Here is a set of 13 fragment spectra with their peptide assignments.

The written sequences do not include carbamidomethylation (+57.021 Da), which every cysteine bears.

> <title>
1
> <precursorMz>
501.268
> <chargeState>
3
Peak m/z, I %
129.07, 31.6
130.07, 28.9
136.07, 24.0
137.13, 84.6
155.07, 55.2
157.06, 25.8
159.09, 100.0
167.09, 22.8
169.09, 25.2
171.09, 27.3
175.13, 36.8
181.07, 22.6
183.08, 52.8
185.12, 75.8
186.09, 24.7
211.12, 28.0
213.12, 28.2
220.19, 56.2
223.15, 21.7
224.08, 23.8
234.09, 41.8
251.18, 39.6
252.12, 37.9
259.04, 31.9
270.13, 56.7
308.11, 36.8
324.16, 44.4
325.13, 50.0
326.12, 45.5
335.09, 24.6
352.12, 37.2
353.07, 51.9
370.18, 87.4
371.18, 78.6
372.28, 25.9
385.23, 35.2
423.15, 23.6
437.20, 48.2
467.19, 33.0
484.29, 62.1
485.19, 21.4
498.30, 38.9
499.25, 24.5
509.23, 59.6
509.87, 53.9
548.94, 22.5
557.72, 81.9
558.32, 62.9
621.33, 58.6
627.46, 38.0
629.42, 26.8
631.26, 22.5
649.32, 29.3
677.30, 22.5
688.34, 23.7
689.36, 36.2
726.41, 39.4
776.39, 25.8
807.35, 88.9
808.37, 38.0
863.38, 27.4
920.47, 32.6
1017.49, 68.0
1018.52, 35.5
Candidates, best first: {"QGTTPPIWHLTDK(+8)": "99%"}
Share of listed intensity explained: 46%
Assigned peaks: y2²⁺ 136.07 | y1-H2O 137.13 | y1 155.07 | Imm-W 159.09 | b2-NH3 169.09 | a3 259.04 | y2 270.13 | b4-H2O 370.18 | y3 371.18 | y3 M+1 372.28 | b5-H2O or y4-NH3 467.19 | y4 484.29 | y8²⁺ 509.23 | b9²⁺ 509.87 | y9-H2O²⁺ 548.94 | y9²⁺ 557.72 | y5 621.33 | b7-H2O 677.30 | y6 807.35 | y6 M+1 808.37 | b8-H2O 863.38 | y7 920.47 | y8 1017.49

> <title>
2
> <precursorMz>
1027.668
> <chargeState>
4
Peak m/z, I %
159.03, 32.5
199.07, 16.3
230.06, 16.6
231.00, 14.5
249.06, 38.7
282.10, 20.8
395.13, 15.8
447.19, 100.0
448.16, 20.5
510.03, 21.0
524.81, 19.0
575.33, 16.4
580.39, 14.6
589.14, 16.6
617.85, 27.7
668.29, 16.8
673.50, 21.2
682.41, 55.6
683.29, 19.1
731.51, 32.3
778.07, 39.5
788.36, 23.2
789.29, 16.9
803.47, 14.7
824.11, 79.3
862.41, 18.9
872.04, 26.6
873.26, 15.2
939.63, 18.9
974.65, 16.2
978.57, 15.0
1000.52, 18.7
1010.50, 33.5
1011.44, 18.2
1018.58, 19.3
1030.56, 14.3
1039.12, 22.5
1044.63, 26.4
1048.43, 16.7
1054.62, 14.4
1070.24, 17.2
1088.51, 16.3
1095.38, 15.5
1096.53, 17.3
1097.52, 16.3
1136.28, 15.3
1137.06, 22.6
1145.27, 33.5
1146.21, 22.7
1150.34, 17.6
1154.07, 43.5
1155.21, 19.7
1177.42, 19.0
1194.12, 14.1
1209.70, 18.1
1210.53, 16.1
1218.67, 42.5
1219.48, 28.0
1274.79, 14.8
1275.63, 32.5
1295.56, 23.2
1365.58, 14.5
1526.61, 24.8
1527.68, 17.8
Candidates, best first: {"WAHDK(+8)FS(ph)GEEGEIEDDES(ph)GTENR(+10)EEK(+8)DNIQPTTE": "85%", "WAHDK(+8)FS(ph)GEEGEIEDDESGT(ph)ENR(+10)EEK(+8)DNIQPTTE": "10%"}
Same sequence; the site is what is uncertain.
Share of listed intensity explained: 43%
Assigned peaks (best match): Imm-W 159.03 | a2 230.06 | y2 249.06 | b3 395.13 | y4 447.19 | y4 M+1 448.16 | b4 510.03 | b9-H3PO4²⁺ 524.81 | y5 575.33 | b10-H3PO4²⁺ 589.14 | b11-H3PO4²⁺ 617.85 | b12-H3PO4²⁺ 682.41 | b12²⁺ or y19-H3PO4³⁺ 731.51 | b14-H3PO4²⁺ 803.47 | b7-H3PO4 862.41 | y17-H3PO4²⁺ 974.65 | y18-H3PO4²⁺ 1039.12 | b9-H3PO4 1048.43 | y19-H3PO4²⁺ 1096.53 | y19²⁺ or b20-H3PO4²⁺ 1145.27 | y20-H3PO4²⁺ 1154.07 | b10-H3PO4 1177.42 | y21-H3PO4²⁺ 1218.67

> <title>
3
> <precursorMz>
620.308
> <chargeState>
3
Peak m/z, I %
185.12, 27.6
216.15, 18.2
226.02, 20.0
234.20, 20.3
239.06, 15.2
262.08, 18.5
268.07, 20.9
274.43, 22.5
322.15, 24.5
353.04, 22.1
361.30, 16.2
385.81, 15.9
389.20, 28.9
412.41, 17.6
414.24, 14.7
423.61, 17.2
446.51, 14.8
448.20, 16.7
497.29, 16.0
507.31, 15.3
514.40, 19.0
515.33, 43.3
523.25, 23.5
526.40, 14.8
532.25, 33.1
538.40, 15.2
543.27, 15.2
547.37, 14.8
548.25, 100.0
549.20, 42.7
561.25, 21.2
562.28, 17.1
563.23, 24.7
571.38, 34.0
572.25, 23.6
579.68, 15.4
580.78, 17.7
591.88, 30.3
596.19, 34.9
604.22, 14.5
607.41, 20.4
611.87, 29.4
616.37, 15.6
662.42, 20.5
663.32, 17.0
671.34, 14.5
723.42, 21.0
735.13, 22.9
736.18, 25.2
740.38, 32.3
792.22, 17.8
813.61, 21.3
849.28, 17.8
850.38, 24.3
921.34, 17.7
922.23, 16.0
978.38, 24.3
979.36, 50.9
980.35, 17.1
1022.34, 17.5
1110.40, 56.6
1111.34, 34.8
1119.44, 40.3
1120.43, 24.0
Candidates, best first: {"K(+8)PPPSPQPTEEDPEHR(+10)": "99%"}
Share of listed intensity explained: 31%
Assigned peaks: y1 185.12 | b2-H2O 216.15 | b2 234.20 | y2 322.15 | b5-H2O 497.29 | b5 515.33 | y4 548.25 | y4 M+1 549.20 | y5 663.32 | b7 740.38 | y6 792.22 | y14²⁺ 813.61 | y7 921.34 | y8 1022.34 | y9 1119.44 | y9 M+1 1120.43

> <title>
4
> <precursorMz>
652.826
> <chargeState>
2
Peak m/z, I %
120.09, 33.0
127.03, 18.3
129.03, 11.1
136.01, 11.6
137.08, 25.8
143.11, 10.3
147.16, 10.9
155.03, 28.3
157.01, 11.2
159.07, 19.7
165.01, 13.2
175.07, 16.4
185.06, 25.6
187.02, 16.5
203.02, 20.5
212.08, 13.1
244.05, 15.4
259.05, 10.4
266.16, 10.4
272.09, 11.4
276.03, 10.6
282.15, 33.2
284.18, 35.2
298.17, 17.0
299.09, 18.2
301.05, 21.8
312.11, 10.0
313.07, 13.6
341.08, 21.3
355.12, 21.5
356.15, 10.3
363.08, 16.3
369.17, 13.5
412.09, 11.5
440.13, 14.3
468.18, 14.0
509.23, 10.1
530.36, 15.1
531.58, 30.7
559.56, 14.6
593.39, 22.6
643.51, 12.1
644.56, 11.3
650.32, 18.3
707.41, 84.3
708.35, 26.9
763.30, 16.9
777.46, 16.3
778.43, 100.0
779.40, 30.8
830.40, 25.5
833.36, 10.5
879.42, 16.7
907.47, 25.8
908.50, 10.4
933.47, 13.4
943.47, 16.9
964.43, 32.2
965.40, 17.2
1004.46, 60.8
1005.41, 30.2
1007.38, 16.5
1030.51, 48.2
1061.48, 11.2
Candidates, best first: {"GEGPGEAGGPLTPR(+10)": "99%"}
Share of listed intensity explained: 42%
Assigned peaks: a2 159.07 | y1 185.06 | b2 187.02 | b3 244.05 | y2 282.15 | a4 313.07 | b4 341.08 | b6-H2O 509.23 | y11²⁺ 531.58 | y5 593.39 | y6 650.32 | y7 707.41 | y7 M+1 708.35 | y8 778.43 | y8 M+1 779.40 | y9 907.47 | y9 M+1 908.50 | y10 964.43 | y10 M+1 965.40 | y11 1061.48

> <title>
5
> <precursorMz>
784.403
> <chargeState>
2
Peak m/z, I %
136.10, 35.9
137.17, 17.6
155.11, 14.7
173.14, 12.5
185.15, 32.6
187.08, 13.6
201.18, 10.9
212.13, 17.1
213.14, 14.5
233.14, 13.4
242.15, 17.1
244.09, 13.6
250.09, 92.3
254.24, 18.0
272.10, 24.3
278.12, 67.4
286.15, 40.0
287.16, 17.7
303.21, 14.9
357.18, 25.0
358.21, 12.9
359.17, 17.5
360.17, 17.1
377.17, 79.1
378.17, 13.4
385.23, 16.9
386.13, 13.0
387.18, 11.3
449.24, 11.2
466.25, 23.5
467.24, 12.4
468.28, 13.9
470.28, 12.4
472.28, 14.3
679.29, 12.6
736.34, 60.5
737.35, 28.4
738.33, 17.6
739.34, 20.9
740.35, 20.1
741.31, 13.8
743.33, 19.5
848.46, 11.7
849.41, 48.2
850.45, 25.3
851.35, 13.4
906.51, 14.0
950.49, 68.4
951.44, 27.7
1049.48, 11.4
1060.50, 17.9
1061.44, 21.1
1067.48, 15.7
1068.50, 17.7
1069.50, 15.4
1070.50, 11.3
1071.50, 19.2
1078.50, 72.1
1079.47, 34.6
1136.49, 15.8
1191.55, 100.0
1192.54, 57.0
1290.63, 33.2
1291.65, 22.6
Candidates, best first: {"NYVLQTLGTETYR(+10)": "99%"}
Share of listed intensity explained: 59%
Assigned peaks: Imm-Y 136.10 | y1 185.15 | a2 250.09 | b2 278.12 | b3-H2O 359.17 | b3 377.17 | b3 M+1 378.17 | y3 449.24 | b4-H2O 472.28 | y5 679.29 | y6 736.34 | y6 M+1 737.35 | y7 849.41 | y7 M+1 850.45 | y8 950.49 | y8 M+1 951.44 | y9-H2O 1060.50 | y9 1078.50 | y9 M+1 1079.47 | y10 1191.55 | y10 M+1 1192.54 | y11 1290.63 | y11 M+1 1291.65

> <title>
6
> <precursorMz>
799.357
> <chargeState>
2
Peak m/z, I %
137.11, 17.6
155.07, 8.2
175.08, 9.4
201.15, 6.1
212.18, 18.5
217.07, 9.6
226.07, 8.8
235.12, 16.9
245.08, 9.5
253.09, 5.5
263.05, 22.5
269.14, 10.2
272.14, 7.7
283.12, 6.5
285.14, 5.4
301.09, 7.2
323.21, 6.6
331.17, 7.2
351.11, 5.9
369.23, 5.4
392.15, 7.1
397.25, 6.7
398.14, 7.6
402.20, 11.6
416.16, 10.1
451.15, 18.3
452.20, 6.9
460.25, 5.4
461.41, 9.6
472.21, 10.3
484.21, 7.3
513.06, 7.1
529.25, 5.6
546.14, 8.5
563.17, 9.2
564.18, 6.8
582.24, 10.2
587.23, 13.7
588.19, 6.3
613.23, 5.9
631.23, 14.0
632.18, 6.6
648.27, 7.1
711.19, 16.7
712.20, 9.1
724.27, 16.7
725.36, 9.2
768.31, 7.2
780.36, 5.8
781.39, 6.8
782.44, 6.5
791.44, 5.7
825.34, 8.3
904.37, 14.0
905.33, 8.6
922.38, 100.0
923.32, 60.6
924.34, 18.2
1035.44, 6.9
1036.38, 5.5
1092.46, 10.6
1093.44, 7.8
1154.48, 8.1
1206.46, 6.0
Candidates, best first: {"FDENGLPTHDMEGK(+8)": "99%"}
Share of listed intensity explained: 55%
Assigned peaks: y1-H2O 137.11 | y1 155.07 | y2 212.18 | a2 235.12 | b2-H2O 245.08 | b2 263.05 | y3-H2O 323.21 | b3 392.15 | y4 472.21 | b5-NH3 546.14 | b5 563.17 | y5 587.23 | y5 M+1 588.19 | a6 648.27 | y6 724.27 | y6 M+1 725.36 | y7 825.34 | y8-H2O 904.37 | y8 922.38 | y8 M+1 923.32 | y9 1035.44 | y9 M+1 1036.38 | y10 1092.46 | y10 M+1 1093.44 | y11 1206.46

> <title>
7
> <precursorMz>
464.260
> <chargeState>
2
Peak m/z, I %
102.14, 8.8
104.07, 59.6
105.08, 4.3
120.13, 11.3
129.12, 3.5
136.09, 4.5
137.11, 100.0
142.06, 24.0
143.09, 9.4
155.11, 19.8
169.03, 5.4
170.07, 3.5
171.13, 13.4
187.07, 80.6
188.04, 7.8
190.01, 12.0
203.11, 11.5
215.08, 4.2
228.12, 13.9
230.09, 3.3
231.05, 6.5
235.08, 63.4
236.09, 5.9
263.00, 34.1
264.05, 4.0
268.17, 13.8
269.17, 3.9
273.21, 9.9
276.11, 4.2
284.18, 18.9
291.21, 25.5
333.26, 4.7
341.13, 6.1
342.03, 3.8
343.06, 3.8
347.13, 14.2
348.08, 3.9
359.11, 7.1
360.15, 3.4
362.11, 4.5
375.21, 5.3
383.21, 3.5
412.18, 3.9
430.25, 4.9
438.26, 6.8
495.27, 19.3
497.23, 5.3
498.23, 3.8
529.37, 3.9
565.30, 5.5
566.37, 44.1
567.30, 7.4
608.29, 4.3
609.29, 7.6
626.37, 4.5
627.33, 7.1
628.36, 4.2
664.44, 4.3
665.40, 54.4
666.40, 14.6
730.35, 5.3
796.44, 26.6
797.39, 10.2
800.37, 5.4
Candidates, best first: {"MMVAGFK(+8)K(+8)": "99%"}
Share of listed intensity explained: 53%
Assigned peaks: Imm-F 120.13 | y1-H2O 137.11 | y1 155.11 | a2 235.08 | b2 263.00 | y2-H2O 273.21 | y5²⁺ 284.18 | y2 291.21 | b3 362.11 | y3 438.26 | y4 495.27 | y5 566.37 | y5 M+1 567.30 | a6 609.29 | y6 665.40 | y6 M+1 666.40 | y7 796.44 | y7 M+1 797.39

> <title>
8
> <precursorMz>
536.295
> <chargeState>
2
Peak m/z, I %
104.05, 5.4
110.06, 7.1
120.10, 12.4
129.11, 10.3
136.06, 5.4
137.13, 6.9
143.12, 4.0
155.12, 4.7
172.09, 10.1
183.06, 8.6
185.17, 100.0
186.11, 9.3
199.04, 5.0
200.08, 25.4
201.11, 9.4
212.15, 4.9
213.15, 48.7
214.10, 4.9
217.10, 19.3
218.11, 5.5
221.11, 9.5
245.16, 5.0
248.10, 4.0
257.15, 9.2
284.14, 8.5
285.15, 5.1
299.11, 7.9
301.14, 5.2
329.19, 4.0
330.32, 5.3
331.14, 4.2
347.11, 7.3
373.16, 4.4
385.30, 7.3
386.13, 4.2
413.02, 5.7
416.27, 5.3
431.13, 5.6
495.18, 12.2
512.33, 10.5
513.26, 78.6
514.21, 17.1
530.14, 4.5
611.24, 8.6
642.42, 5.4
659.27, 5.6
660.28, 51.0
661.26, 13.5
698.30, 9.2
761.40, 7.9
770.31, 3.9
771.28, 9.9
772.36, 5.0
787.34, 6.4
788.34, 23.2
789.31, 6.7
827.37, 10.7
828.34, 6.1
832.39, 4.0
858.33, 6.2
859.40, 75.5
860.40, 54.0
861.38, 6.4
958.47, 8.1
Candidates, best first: {"LVAQFPSSGR(+10)": "99%"}
Share of listed intensity explained: 57%
Assigned peaks: Imm-F 120.10 | a2 or y1 185.17 | b2 213.15 | y5²⁺ 257.15 | b3 284.14 | y3 329.19 | y4 416.27 | y5-H2O 495.18 | y5 513.26 | y5 M+1 514.21 | y6 660.28 | y6 M+1 661.26 | y7-H2O 770.31 | y7-NH3 771.28 | y7-NH3 M+1 772.36 | y7 788.34 | y7 M+1 789.31 | y8 859.40 | y9 958.47

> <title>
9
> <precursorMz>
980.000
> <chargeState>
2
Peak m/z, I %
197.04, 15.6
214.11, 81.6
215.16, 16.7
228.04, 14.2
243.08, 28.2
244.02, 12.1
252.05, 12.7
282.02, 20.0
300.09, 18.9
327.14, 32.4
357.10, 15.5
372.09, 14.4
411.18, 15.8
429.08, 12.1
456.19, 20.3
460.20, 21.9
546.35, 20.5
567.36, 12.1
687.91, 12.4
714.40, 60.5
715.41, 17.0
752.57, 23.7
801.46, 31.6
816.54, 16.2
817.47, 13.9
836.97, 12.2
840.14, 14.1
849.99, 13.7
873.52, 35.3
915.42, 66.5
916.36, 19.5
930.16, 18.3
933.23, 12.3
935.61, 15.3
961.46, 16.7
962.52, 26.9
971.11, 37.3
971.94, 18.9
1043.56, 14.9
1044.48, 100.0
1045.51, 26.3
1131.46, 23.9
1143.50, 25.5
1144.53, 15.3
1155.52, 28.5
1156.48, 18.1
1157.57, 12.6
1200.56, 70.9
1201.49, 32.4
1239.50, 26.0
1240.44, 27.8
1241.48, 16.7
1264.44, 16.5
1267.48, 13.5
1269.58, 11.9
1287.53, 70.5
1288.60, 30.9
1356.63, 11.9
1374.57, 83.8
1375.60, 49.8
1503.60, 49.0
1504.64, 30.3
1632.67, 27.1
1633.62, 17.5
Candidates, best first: {"VNLEESSGVENSPAGAR(+10)PK(+8)": "99%"}
Share of listed intensity explained: 66%
Assigned peaks: b2-NH3 197.04 | b2 214.11 | y2 252.05 | b3 327.14 | b4 456.19 | y5 546.35 | y14²⁺ 687.91 | y7 714.40 | y7 M+1 715.41 | y15²⁺ 752.57 | y8 801.46 | y17²⁺ 873.52 | y9 915.42 | y9 M+1 916.36 | p-H2O²⁺ 971.11 | y10 1044.48 | y10 M+1 1045.51 | y11 1143.50 | y11 M+1 1144.53 | y12 1200.56 | y12 M+1 1201.49 | y13-H2O 1269.58 | y13 1287.53 | y13 M+1 1288.60 | y14-H2O 1356.63 | y14 1374.57 | y14 M+1 1375.60 | y15 1503.60 | y15 M+1 1504.64 | y16 1632.67 | y16 M+1 1633.62

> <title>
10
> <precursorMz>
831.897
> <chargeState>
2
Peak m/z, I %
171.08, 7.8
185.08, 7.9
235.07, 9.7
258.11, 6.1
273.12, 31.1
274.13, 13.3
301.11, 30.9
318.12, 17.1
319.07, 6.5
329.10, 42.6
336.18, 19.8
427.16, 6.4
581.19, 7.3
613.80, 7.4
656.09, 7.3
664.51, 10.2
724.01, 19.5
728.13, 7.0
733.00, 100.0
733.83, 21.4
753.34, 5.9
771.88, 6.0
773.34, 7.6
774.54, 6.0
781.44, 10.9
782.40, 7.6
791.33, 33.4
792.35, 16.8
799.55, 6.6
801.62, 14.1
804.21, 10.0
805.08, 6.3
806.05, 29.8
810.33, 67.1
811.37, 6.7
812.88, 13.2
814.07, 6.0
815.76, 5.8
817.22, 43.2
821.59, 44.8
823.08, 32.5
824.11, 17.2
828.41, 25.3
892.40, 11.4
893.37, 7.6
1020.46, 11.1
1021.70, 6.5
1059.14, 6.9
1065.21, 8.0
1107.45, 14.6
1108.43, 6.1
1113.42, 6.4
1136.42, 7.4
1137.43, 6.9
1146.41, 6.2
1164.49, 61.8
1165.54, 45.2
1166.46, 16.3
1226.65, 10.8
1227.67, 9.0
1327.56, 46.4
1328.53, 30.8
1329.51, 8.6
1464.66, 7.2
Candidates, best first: {"TPHYGSQTPLHDGSR(+10)": "99%"}
Share of listed intensity explained: 52%
Assigned peaks: a2 171.08 | y1 185.08 | b3-H2O 318.12 | y3 329.10 | b3 336.18 | y4-NH3 427.16 | y5 581.19 | y12²⁺ 664.51 | y13-H2O²⁺ 724.01 | y13²⁺ 733.00 | b7-H2O 753.34 | y7-H2O 773.34 | y14²⁺ 781.44 | y7 791.33 | y7 M+1 792.35 | p-H2O²⁺ 823.08 | y8 892.40 | y8 M+1 893.37 | y9 1020.46 | y10 1107.45 | y10 M+1 1108.43 | y11-H2O 1146.41 | y11 1164.49 | y11 M+1 1165.54 | y12 1327.56 | y12 M+1 1328.53 | y13 1464.66

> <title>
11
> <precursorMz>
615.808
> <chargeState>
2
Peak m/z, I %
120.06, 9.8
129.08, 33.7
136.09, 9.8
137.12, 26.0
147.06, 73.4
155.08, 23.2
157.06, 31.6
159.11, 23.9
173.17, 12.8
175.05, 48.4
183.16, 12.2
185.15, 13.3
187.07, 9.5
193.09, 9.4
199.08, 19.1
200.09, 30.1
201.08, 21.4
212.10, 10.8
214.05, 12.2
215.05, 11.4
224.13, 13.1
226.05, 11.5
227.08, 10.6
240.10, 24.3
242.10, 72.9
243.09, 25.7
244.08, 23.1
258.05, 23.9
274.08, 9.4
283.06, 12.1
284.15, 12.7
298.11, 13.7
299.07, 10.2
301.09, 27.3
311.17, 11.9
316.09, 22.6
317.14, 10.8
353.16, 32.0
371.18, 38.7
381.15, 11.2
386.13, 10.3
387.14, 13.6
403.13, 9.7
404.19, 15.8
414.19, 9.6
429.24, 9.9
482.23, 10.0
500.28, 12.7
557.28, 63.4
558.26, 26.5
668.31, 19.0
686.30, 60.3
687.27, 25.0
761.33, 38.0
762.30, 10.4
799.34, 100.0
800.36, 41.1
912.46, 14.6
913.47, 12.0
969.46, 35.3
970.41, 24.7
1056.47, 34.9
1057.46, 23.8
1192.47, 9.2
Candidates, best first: {"SSSGLLEWESK(+8)": "99%"}
Share of listed intensity explained: 61%
Assigned peaks: y1-H2O 137.12 | a2 147.06 | y1 155.08 | b2-H2O 157.06 | Imm-W 159.11 | b2 175.05 | y2-H2O 224.13 | y2 242.10 | b4-H2O 301.09 | y3-H2O 353.16 | y3 371.18 | a5 404.19 | b5-H2O 414.19 | y4 557.28 | y4 M+1 558.26 | y5-H2O 668.31 | y5 686.30 | y5 M+1 687.27 | y6 799.34 | y6 M+1 800.36 | y7 912.46 | y8 969.46 | y8 M+1 970.41 | y9 1056.47 | y9 M+1 1057.46

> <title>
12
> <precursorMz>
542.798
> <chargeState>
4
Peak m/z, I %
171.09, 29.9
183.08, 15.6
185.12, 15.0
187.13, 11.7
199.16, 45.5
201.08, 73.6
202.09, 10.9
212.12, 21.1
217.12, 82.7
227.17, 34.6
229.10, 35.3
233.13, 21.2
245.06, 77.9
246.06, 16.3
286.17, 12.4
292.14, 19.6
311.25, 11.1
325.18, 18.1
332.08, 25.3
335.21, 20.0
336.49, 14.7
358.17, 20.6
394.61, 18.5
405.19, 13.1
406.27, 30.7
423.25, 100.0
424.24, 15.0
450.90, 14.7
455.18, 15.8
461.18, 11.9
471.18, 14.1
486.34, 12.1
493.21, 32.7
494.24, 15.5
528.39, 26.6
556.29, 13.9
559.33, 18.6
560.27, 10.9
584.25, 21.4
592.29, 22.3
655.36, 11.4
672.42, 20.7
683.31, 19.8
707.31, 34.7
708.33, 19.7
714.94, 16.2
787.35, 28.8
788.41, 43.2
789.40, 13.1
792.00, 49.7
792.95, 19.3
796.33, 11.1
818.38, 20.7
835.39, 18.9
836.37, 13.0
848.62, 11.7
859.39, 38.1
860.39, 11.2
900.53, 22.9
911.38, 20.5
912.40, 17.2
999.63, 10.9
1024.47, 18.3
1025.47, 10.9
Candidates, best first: {"VEPFLPGHYEVLDLK(+8)PNGK(+8)": "99%"}
Share of listed intensity explained: 36%
Assigned peaks: a2 201.08 | y2 212.12 | b2 229.10 | y4-H2O 405.19 | y4 423.25 | y4 M+1 424.24 | y8²⁺ 450.90 | b4-H2O 455.18 | y5 559.33 | y6-NH3 or a6 655.36 | y6 672.42 | b6 683.31 | y12²⁺ 714.94 | y7 787.35 | y14²⁺ 792.00 | y15²⁺ 848.62 | b8-H2O 859.39 | b8-H2O M+1 860.39 | y8 900.53 | y9 999.63

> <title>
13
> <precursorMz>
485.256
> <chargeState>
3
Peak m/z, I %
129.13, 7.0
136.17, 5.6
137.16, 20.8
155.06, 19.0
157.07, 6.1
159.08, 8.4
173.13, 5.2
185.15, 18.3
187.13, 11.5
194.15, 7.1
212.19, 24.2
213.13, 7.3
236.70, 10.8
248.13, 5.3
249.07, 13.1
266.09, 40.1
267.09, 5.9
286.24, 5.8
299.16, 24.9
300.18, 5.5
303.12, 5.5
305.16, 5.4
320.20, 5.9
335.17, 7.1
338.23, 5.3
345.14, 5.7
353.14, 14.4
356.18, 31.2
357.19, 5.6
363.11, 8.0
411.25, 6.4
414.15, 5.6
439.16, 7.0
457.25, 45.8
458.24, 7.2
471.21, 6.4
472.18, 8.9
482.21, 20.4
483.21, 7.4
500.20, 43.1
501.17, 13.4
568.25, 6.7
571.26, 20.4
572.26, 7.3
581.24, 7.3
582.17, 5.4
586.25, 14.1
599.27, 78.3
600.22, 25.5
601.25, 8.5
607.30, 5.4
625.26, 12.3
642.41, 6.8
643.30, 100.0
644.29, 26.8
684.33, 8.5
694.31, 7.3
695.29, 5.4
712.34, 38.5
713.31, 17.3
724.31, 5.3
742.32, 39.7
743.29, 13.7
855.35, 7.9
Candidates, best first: {"HQSFVLVGETGSGK(+8)": "99%"}
Share of listed intensity explained: 80%
Assigned peaks: y1-H2O 137.16 | y1 155.06 | y2-H2O 194.15 | y2 212.19 | b2-H2O 248.13 | b2-NH3 249.07 | b2 266.09 | y3 299.16 | b3-H2O 335.17 | y4-H2O 338.23 | b3 353.14 | y4 356.18 | y4 M+1 357.19 | y5 457.25 | y5 M+1 458.24 | a4 472.18 | b4-H2O 482.21 | b4 500.20 | b4 M+1 501.17 | y6-H2O 568.25 | a5 571.26 | b5-H2O 581.24 | y6 586.25 | b5 599.27 | b5 M+1 600.22 | y7-H2O 625.26 | y7 643.30 | y7 M+1 644.29 | a6 684.33 | b6-H2O 694.31 | b6 712.34 | b6 M+1 713.31 | y8-H2O 724.31 | y8 742.32 | y8 M+1 743.29 | y9 855.35

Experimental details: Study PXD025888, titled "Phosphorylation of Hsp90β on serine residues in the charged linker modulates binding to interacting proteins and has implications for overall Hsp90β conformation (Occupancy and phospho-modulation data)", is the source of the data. This sample is of Homo sapiens origin. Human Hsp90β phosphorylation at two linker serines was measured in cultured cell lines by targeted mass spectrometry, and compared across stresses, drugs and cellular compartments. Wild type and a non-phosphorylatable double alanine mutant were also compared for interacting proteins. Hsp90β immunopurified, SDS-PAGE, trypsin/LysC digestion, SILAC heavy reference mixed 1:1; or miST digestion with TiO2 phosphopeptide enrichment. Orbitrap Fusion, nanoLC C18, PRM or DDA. Spectra from Orbitrap Fusion. Low-resolution MS/MS; allow 0.5 m/z on fragment masses.